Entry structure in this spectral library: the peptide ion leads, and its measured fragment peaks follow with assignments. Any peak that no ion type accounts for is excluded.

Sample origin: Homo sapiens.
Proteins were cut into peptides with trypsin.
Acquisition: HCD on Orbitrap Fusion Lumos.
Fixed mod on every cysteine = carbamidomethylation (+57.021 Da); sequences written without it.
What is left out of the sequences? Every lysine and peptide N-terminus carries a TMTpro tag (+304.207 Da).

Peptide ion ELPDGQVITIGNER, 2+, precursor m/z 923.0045
175.119(15) <y1>
305.214(5) <intact tag>
406.262(9) <a1>
434.257(68) <b1>
475.226(12) <y4>
519.346(11) <a2>
547.342(45) <b2>
588.309(6) <y5>
689.356(7) <y6>
759.421(26) <b4>
802.442(7) <y7>
913.998(8) <p-H2O^2>
914.496(12) <p-NH3^2>
944.501(12) <b6>
1043.568(11) <b7>
1086.589(100) <y10>
1156.649(9) <b8>
1201.617(6) <y11>
1239.690(5) <b9-H2O>
1298.668(79) <y12>
1411.752(37) <y13>
Probability correct: 99%

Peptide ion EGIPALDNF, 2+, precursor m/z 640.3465
120.081(15) <F immonium>
141.102(6) <int PA-CO>
166.086(4) <y1>
169.097(13) <int PA>
201.123(1) <int LD-CO>
229.118(2) <int LD>
230.077(4) <int DN>
263.103(6) <y2-NH3>
280.129(6) <y2>
282.181(6) <int IPA>
305.215(2) <intact tag>
343.161(2) <int LDN>
378.130(2) <y3-NH3>
397.208(19) <int PALD>
434.258(9) <b1>
491.279(35) <b2>
511.251(3) <int PALDN>
576.368(34) <a3>
586.353(2) <b3-H2O>
604.363(100) <b3>
659.303(3) <y6-NH3>
676.330(3) <y6>
701.421(3) <b4>
744.458(6) <a5>
772.452(38) <b5>
857.542(2) <a6>
885.536(4) <b6>
1000.562(7) <b7>
Probability correct: 99%

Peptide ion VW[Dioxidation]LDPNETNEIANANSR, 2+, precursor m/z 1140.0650
175.119(3) <y1>
262.151(2) <y2>
305.215(5) <intact tag>
359.168(1) <y3-NH3>
376.195(2) <y3>
376.289(6) <a1>
404.283(17) <b1>
447.231(2) <y4>
544.249(1) <y5-NH3>
561.274(2) <y5>
594.358(2) <a2>
622.353(11) <b2>
632.311(6) <y6>
707.441(2) <a3>
735.435(5) <b3>
745.396(5) <y7>
850.464(41) <b4>
874.438(2) <y8>
988.478(3) <y9>
1061.552(1) <b6>
1089.528(5) <y10>
1090.529(5) <y10 13C>
1131.559(5) <p-NH3^2>
1190.601(3) <b7>
1218.572(2) <y11>
1291.652(2) <b8>
1315.588(1) <y12-NH3>
1316.587(2) <y12-NH3 13C>
1411.657(2) <y13-H2O>
1412.648(8) <y13-NH3>
1429.666(73) <y13>
1430.669(100) <y13 13C>
1527.679(2) <y14-NH3>
1534.731(1) <b10>
1535.739(2) <b10 13C>
1544.693(3) <y14>
1657.777(3) <y15>
1858.822(4) <y16-NH3>
1859.823(9) <y16-NH3 13C>
1875.841(2) <y16>
Probability correct: 90%

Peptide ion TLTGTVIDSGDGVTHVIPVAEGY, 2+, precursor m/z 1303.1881
110.071(38) <H immonium>
268.165(13) <int PVA>
338.182(13) <int VTH>
350.219(8) <int HVI>
397.208(19) <int PVAE>
406.262(27) <b1>
519.346(22) <b2>
620.394(18) <b3>
635.303(49) <y6>
677.416(8) <b4>
748.386(21) <y7>
778.463(21) <b5>
870.958(27) <b15-H2O^2>
871.459(47) <b15-H2O^2 13C>
877.531(31) <b6>
879.963(64) <b15^2>
880.465(87) <b15^2 13C>
929.498(47) <b16^2>
929.998(100) <b16^2 13C>
986.039(45) <b17^2>
986.540(100) <b17^2 13C>
990.614(36) <b7>
1105.641(41) <b8>
1192.676(10) <b9>
1364.721(23) <b11>
1365.725(25) <b11 13C>
1421.743(16) <b12>
1520.810(24) <b13>
1603.843(14) <b14-H2O>
1604.847(21) <b14-H2O 13C>
1621.859(23) <b14>
1622.863(36) <b14 13C>
1758.912(11) <b15>
1759.920(17) <b15 13C>
Probability correct: 99%